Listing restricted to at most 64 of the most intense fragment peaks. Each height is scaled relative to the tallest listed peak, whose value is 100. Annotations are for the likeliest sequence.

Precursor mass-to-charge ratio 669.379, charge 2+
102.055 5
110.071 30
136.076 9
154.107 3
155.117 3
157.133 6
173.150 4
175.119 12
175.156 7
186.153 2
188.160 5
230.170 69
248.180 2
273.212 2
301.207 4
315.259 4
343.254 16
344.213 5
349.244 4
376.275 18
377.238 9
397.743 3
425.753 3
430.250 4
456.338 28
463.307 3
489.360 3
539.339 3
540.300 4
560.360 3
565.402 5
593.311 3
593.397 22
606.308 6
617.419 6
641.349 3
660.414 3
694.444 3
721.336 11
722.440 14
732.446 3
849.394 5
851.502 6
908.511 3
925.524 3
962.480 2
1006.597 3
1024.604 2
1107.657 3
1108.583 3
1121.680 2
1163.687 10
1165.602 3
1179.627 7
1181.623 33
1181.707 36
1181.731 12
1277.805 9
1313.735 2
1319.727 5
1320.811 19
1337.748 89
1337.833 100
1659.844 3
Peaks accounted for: {"p": 1337.748, "cleaved tag": 230.170, "y1": 376.275, "b4": 721.336, "b3": 606.308, "y3": 617.419, "b1": 344.213, "b5": 849.394, "y2": 489.360, "y4": 732.446, "b6": 962.480}
Top hit: (tmt)-NFDDQLK(tmt) - 90%
Elemental formula: C54[13C]8H98N12[15N]2O18; Theoretical neutral mass: 1336.7393 Da; Intensity explained: 30%; Bonds covered: 5 of 6; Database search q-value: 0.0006; From protein: Rho GTPase-activating protein 35 (ARHGAP35, Q9NRY4); Protein positions: 173-179; Taxon: Homo sapiens; Precursor neutral mass: 1336.743 Da; Residues the ladder does not order: F2-D3

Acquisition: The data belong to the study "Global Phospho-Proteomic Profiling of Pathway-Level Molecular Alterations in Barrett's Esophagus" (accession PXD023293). The analysed material came from Homo sapiens. Pilot study mapping proteome and phosphoproteome changes in Barrett's esophagus lesions versus paired adjacent normal squamous tissue and biopsies from non-Barrett's patients. Two cohorts of ten biopsies each (discovery, deeply fractionated; validation, shallow) were TMT-multiplexed, with phosphopeptide enrichment. Experimental condition: material: esophageal biopsy; multiplexed: Barrett's esophagus, paired adjacent normal and non-Barrett's control biopsies. The peptides come from proteins digested with trypsin. MS used: Q Exactive HF-X. Peaks come from MaxQuant's processed lists, in which most multiply charged fragments are given as 1+.